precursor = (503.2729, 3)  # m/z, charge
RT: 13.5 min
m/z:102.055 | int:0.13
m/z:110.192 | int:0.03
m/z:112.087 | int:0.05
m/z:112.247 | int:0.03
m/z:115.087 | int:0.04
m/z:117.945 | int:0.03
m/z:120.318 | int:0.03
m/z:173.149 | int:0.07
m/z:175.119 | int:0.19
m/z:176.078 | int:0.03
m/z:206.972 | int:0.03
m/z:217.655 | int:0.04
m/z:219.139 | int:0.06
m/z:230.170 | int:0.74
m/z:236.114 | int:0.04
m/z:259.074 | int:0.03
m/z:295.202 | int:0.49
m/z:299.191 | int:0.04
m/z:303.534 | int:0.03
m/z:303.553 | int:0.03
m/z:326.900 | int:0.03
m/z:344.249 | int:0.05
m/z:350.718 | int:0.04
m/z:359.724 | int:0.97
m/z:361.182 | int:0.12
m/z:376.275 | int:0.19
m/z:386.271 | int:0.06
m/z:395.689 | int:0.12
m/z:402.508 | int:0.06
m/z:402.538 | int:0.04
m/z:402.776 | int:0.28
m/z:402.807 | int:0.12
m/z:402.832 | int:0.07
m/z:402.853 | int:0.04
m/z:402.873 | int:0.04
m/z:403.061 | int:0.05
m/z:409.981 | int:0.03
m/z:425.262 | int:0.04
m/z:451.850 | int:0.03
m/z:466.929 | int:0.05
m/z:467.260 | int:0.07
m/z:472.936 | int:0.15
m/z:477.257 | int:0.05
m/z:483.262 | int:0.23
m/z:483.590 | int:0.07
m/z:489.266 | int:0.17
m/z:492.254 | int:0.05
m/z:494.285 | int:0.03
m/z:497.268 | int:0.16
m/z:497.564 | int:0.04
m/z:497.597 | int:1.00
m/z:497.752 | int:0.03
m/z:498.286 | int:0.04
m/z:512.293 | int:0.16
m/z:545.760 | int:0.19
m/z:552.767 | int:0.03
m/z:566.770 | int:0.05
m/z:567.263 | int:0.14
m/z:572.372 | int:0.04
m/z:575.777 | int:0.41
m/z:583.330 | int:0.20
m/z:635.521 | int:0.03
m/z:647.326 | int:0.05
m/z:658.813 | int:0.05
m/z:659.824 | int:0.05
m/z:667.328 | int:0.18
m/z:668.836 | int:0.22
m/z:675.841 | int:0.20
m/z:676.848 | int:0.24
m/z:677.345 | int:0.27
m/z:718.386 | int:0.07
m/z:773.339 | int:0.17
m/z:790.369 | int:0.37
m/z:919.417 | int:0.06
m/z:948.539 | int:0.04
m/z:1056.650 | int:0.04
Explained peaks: 376.275 -> y1 +K(+229.16), 295.202 -> y3 2+ +GR, 359.724 -> y4 2+ +E, 386.271 -> b1 +(+229.16)-R, 790.369 -> b4 +EC(+57.02)D, 395.689 -> b4 2+, 919.417 -> b5 +E, 566.770 -> b7 2+ +GR, 572.372 -> y3-NH3, 350.718 -> y4-H2O 2+, 552.767 -> y7-H2O 2+, 498.286 -> b2-NH3, 773.339 -> b4-NH3, 497.268 -> p-H2O 3+, 497.597 -> p-NH3 3+, 102.055 -> Imm-E, 112.087 -> Imm-R-NH3, 230.170 -> intact tag
What it could be:
1. (+229.16)-REC(+57.02)DEGRK(+229.16) | likely

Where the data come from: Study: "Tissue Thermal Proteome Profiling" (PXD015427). Taxonomy: Rattus norvegicus. Thermal proteome profiling is applied to tissues from animals dosed with the histone deacetylase inhibitor panobinostat, and to whole blood, to map proteome-wide thermal stability and organ-specific target and off-target engagement. Samples heated across a temperature range are multiplexed with TMT10 labels, so each run holds several temperature points. enzyme=trypsin. Data were collected with HCD fragmentation on Q Exactive.